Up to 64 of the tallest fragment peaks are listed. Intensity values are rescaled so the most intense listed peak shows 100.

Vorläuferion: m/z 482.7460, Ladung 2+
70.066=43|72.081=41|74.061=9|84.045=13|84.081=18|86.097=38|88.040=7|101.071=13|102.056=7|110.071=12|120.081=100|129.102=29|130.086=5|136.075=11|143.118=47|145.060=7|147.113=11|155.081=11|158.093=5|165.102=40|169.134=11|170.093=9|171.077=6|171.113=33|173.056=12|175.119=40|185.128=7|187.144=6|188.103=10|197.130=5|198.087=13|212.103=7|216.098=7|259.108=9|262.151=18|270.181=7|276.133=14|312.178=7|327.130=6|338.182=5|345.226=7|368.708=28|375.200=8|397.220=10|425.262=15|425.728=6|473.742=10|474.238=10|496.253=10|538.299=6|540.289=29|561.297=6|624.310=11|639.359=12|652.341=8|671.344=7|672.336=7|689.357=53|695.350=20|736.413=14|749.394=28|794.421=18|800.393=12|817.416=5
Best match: FQGTADAVR
ID confidence: confident, 98%
PTMs: none
Formula: C41H65N13O14
Theoretical neutral mass: 963.4774 Da
Error: +0.1 ppm
Intensity explained: 34%
Precursor neutral mass: 963.477 Da
Order not shown by the fragments: G3-D6, A7-V8
Peak annotations:
70.066=43 (none)|72.081=41 (Imm-V)|74.061=9 (Imm-T)|84.045=13 (Imm-Q-NH3)|84.081=18 (none)|86.097=38 (none)|88.040=7 (Imm-D)|101.071=13 (Imm-Q)|102.056=7 (none)|110.071=12 (none)|120.081=100 (Imm-F)|129.102=29 (none)|130.086=5 (none)|136.075=11 (none)|143.118=47 (none)|145.060=7 (none)|147.113=11 (none)|155.081=11 (none)|158.093=5 (y1-NH3)|165.102=40 (none)|169.134=11 (none)|170.093=9 (none)|171.077=6 (none)|171.113=33 (none)|173.056=12 (none)|175.119=40 (y1)|185.128=7 (none)|187.144=6 (none)|188.103=10 (none)|197.130=5 (none)|198.087=13 (none)|212.103=7 (none)|216.098=7 (none)|259.108=9 (b2-NH3)|262.151=18 (none)|270.181=7 (none)|276.133=14 (b2)|312.178=7 (none)|327.130=6 (none)|338.182=5 (none)|345.226=7 (y3)|368.708=28 (none)|375.200=8 (none)|397.220=10 (none)|425.262=15 (none)|425.728=6 (none)|473.742=10 (precursor-H2O 2+)|474.238=10 (none)|496.253=10 (none)|538.299=6 (none)|540.289=29 (none)|561.297=6 (none)|624.310=11 (none)|639.359=12 (none)|652.341=8 (none)|671.344=7 (y7-H2O)|672.336=7 (y7-NH3)|689.357=53 (y7)|695.350=20 (none)|736.413=14 (none)|749.394=28 (none)|794.421=18 (none)|800.393=12 (y8-NH3)|817.416=5 (y8)

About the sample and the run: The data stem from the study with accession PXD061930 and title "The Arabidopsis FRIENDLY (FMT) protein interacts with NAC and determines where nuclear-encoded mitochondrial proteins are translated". In terms of species, the sample is from Arabidopsis thaliana. Sample details: material: seedlings; time: 8 days growth, 6 h biotin labelling; medium: liquid medium; extract: streptavidin-purified biotinylated proteins, on-bead trypsin digest. For digestion, trypsin was used. Instrument of acquisition: Q Exactive Plus.